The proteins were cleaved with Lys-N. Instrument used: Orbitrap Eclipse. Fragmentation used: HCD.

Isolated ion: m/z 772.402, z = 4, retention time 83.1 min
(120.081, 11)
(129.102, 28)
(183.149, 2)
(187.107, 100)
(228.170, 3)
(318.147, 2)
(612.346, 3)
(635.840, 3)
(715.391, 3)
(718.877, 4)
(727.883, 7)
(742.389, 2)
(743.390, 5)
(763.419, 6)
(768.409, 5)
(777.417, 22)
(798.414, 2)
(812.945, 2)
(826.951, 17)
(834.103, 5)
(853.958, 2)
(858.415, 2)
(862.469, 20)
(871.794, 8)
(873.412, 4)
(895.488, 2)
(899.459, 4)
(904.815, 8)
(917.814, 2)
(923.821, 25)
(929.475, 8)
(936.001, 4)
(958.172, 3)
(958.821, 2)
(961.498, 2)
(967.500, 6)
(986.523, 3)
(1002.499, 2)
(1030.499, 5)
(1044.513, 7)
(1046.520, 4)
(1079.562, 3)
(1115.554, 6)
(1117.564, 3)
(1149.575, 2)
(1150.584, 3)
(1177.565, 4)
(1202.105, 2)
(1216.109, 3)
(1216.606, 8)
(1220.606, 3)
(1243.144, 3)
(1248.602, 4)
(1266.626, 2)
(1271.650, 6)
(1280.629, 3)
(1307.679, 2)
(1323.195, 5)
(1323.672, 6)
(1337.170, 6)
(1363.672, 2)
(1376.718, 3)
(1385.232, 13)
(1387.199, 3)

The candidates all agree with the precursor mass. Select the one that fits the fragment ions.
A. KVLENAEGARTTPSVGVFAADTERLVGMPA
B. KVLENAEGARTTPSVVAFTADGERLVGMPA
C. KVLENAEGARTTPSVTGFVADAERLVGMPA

B fits best.

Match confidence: confident, 99%
Peak labels: 120.081 = imm F, 187.107 = y2, 228.170 = b2, 318.147 = y3, 635.840 = b12^2+, 718.877 = b14-18^2+, 727.883 = b14^2+, 777.417 = b15^2+, 826.951 = b16^2+, 834.103 = b24^3+, 853.958 = b17-17^2+, 862.469 = b17^2+, 871.794 = b25^3+, 904.815 = b26^3+, 923.821 = b27^3+, 929.475 = y9, 936.001 = b18^2+, 967.500 = b28^3+, 986.523 = b19^2+, 1044.513 = y10, 1079.562 = b21^2+, 1115.554 = y11, 1216.606 = y12, 1363.672 = y13, 1376.718 = b27-17^2+, 1385.232 = b27^2+